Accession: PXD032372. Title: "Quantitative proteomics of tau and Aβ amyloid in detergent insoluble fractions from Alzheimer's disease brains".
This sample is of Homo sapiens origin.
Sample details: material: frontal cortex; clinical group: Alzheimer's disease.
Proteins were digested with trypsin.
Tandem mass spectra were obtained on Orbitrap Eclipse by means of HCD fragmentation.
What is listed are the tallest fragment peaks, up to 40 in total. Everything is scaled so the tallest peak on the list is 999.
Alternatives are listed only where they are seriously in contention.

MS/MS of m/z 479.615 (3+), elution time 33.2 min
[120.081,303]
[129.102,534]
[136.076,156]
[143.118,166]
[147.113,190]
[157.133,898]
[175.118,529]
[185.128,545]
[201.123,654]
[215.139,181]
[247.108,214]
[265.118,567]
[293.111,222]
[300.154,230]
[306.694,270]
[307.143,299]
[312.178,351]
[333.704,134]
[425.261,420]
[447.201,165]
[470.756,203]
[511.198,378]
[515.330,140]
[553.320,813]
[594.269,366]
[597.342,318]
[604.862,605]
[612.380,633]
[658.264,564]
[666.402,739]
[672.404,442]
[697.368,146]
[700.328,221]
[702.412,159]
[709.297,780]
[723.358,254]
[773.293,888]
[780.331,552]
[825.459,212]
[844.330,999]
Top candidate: DLSRPQKPQLVR
Match probability: 90%
Formula: C62H109N21O18 | Protein: Transcription factor HIVEP2 (HIVEP2, P31629) | Residues: 1486-1497 | Protein's organism: Homo sapiens | Measured neutral mass: 1435.823 Da | Stretches of unproven order: D1-L2, S3-Q6, Q9-V11
Labelled peaks:
a2: 201.123
y5: 612.380
y10²⁺: 604.862
y1: 175.118
y5²⁺: 306.694
b7: 825.459
b6: 697.368
y4: 515.330
Likely co-fragmented peptide: IADFGM(+15.99)C(+57.02)K [z=2] - y1 147.113, b2 185.128, b3 300.154, y2 307.143, y4 511.198, y5 658.264, y6 773.293, y7 844.330